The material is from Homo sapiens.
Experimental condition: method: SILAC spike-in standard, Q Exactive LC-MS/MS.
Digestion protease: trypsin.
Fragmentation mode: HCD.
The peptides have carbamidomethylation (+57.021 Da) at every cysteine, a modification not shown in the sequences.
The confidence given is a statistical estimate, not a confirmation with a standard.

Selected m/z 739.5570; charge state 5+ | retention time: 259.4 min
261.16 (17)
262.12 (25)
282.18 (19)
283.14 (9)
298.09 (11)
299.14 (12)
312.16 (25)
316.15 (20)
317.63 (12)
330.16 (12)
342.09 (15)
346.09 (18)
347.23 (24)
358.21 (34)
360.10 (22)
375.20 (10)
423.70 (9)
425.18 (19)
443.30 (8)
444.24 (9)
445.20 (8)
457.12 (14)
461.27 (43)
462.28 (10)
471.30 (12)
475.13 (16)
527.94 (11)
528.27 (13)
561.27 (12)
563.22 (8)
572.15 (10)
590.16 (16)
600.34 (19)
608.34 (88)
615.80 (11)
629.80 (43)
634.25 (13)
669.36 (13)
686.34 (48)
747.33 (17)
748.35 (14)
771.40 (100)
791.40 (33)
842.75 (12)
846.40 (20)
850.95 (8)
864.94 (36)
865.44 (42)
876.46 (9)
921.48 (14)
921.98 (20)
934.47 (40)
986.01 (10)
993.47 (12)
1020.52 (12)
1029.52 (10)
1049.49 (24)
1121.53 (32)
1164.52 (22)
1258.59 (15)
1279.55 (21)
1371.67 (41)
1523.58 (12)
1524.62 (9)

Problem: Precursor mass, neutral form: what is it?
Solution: The neutral mass is 3692.749 Da, from (m/z − 1.00728) × 5.

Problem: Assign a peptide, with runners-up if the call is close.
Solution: HCQHAIVFQHIPLFLESIDEDDDYYFNLSK
Assignment confidence: fairly confident

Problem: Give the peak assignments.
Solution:
- 261.16: LF internal
- 262.12: FN internal
- 298.09: b2
- 312.16: LES-H2O internal
- 316.15: SID internal
- 317.63: b5++
- 330.16: LES internal
- 342.09: DED-H2O internal
- 346.09: DDD internal
- 347.23: y3
- 358.21: PLF internal
- 360.10: DED internal
- 375.20: VFQ internal
- 423.70: b7++
- 425.18: YFN internal
- 444.24: y4-NH3
- 461.27: y4
- 471.30: IPLF internal
- 475.13: DEDD internal
- 527.94: b13+++
- 528.27: b13+++ iso1
- 561.27: b9++
- 563.22: b4
- 600.34: PLFLE internal
- 608.34: y5
- 629.80: b10++
- 634.25: b5
- 686.34: b11++
- 747.33: b6
- 771.40: y6
- 791.40: b13++
- 846.40: b7
- 864.94: b14++
- 865.44: b14++ iso1
- 921.48: b15++
- 921.98: b15++ iso1
- 934.47: y7
- 986.01: b16++
- 993.47: b8
- 1020.52: b17-H2O++
- 1029.52: b17++
- 1049.49: y8
- 1121.53: b9
- 1164.52: y9
- 1258.59: b10
- 1279.55: y10
- 1371.67: b11

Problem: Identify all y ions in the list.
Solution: y3, y4, y5, y6, y7, y8, y9 and y10.

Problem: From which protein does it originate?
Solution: Serine/threonine-protein phosphatase CPPED1 (CPPED1, Q9BRF8), residues 196 to 225.

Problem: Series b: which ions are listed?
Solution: b2, b4, b5, b6, b7, b8, b9, b10, b11, b13, b14, b15, b16 and b17.

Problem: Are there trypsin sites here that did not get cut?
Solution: Count: 0.